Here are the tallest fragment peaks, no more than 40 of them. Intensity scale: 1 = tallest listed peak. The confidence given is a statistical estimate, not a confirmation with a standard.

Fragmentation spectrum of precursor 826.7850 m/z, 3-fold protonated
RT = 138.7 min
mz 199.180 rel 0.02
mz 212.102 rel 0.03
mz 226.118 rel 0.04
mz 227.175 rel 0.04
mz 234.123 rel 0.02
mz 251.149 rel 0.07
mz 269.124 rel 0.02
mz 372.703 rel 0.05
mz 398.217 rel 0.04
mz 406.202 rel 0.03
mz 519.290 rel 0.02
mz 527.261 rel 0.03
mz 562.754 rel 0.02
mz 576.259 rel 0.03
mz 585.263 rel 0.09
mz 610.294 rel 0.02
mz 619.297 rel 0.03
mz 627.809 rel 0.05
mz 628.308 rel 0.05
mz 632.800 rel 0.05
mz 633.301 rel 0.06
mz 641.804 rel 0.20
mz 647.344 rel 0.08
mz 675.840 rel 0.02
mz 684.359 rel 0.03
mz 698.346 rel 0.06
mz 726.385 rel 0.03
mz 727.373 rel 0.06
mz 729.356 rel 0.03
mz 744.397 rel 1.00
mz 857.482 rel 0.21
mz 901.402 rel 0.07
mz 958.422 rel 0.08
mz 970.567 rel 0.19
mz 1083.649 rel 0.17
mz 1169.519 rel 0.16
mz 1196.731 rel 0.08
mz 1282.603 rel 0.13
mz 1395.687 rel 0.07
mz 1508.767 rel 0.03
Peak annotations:
ion	m/z
y4	406.202
y5	519.290
y7	647.344
y8	744.397
y8++	372.703
y9	857.482
y10	970.567
y11	1083.649
y12	1196.731
b2	251.149
b3	398.217
b4	527.261
b5	628.308
b6	729.356
b8	901.402
b9	958.422
b11	1169.519
b11++	585.263
b12	1282.603
b12++	641.804
b13	1395.687
b13++	698.346
b14	1508.767
y8-H2O	726.385
y8-NH3	727.373
b5-H2O	610.294
b11-H2O++	576.259
b12-H2O++	632.800
int II-CO	199.180
int PN	212.102
int PGA	226.118
int II	227.175
int GPN	269.124
b12-H2O++ isotope	633.301
Possible identities:
1) LHFETTGDGPNIILLLPGALGSSR - almost certain
Elemental formula: C111H180N30O34
Error: +2.2 ppm
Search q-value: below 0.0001
From protein: BPHL (MEDL_25246, A0A8S3RQD6)
Position in protein: 77-100
Species: Mytilus edulis
Neutral mass: 2477.333 Da
Residues whose order the peaks leave open: L1-H2, G7-D8, P10-N11, G18-A19, G21-R24

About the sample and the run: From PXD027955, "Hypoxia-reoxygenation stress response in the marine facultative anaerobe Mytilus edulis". Sample source (organism): Mytilus edulis. Conditions of this sample: material: digestive gland mitochondria; extract: phosphoprotein enrichment; treatment: hypoxia-reoxygenation (10 min anoxia, 15 min reoxygenation). Peptides were generated by digestion with trypsin. Mass spectrometer: Q Exactive.